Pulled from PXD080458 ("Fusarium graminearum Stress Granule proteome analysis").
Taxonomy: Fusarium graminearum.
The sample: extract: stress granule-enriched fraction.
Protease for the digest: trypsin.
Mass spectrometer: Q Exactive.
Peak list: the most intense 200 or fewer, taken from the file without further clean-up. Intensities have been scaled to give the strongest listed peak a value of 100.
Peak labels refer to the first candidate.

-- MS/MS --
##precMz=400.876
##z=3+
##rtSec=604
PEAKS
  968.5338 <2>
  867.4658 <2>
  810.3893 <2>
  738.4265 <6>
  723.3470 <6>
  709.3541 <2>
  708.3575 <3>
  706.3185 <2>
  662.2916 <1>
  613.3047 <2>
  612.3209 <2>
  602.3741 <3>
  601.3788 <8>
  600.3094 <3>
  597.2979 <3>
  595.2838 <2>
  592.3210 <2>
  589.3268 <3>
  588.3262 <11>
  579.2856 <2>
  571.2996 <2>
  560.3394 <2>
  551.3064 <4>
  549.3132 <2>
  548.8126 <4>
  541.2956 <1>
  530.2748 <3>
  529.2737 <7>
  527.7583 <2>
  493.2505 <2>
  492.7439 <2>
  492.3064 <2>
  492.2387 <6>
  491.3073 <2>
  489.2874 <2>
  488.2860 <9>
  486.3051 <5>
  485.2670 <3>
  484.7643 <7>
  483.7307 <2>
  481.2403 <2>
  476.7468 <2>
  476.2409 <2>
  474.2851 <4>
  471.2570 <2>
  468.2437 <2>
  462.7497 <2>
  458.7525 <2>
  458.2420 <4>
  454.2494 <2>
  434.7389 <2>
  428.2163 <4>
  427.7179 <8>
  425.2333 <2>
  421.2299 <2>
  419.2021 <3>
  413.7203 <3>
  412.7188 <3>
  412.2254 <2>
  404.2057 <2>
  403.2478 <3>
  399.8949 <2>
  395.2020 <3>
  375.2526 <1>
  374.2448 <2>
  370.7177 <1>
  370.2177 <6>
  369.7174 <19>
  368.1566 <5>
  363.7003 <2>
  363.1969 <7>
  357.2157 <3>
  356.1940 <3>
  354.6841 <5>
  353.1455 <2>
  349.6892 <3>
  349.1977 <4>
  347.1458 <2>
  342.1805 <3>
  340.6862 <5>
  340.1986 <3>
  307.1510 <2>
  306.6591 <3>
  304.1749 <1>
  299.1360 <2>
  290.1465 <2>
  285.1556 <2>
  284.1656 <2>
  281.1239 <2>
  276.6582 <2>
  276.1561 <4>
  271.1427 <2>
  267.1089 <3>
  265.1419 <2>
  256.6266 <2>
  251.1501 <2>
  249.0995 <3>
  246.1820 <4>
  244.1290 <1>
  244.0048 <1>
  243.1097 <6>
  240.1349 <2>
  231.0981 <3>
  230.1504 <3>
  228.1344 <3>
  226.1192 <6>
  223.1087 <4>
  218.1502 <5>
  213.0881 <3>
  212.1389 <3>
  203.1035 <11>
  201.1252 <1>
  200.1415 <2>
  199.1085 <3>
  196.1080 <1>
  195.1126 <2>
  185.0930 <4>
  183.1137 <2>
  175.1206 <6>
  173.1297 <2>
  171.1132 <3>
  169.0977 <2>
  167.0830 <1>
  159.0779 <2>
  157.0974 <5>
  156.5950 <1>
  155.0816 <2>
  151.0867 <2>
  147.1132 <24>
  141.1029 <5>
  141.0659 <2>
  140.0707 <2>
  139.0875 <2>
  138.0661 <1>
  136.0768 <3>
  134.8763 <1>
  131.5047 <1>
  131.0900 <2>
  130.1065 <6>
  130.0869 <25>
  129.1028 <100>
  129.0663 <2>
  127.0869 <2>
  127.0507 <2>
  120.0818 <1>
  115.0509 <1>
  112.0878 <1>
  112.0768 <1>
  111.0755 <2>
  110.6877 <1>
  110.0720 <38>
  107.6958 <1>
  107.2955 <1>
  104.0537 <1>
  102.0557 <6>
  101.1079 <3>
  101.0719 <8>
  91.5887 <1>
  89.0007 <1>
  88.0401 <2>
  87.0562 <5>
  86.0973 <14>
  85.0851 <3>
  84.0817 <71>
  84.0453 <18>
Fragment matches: 147.1132 (y1), 218.1502 (y2), 476.2409 (y4), 307.1510 (y5++), 304.1749 (b2), 403.2478 (b3), 474.2851 (b4), 588.3262 (b5), 363.1969 (b6++), 427.7179 (b7++), 492.2387 (b8++), 527.7583 (b9++), 129.1028 (y1-H2O), 130.0869 (y1-NH3), 200.1415 (y2-H2O), 201.1252 (y2-NH3), 595.2838 (y5-H2O), 571.2996 (b5-NH3), 708.3575 (b6-NH3), 354.6841 (b6-NH3++), 419.2021 (b7-NH3++), 483.7307 (b8-NH3++), 395.2020 (precursor-NH3+++), 285.1556 (VAN internal), 84.0453 (Imm-E-H2O), 84.0817 (Imm-K-NH3), 87.0562 (Imm-N), 101.1079 (Imm-K), 102.0557 (Imm-E), 110.0720 (Imm-H), 112.0878 (Imm-R-NH3), 120.0818 (Imm-F), 85.0851 (Imm-K-NH3 isotope), 111.0755 (Imm-H isotope), 130.1065 (y1-H2O isotope), 131.0900 (y1-NH3 isotope), 363.7003 (b6++ isotope), 428.2163 (b7++ isotope), 492.7439 (b8++ isotope), 493.2505 (b8++ 2nd isotope), 589.3268 (b5 isotope)
Rank 1: RFVANHEEAK
Chance of being right: 99%
Elemental formula: C52H81N17O16; Share of listed intensity explained: 52%; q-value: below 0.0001; From protein: Thioesterase domain-containing protein (FUG_LOCUS580607, A0A2H3GAM9); Position in protein: 83-92; Measured neutral mass: 1199.606 Da; Stretches of unproven order: R1-F2
Likely co-fragmented peptide: TKTEHLNQVK/3 at m/z 399.89, with 230.1504 (b2), 246.1820 (y2), 488.2860 (y4), 597.2979 (b5), 738.4265 (y6), 867.4658 (y7)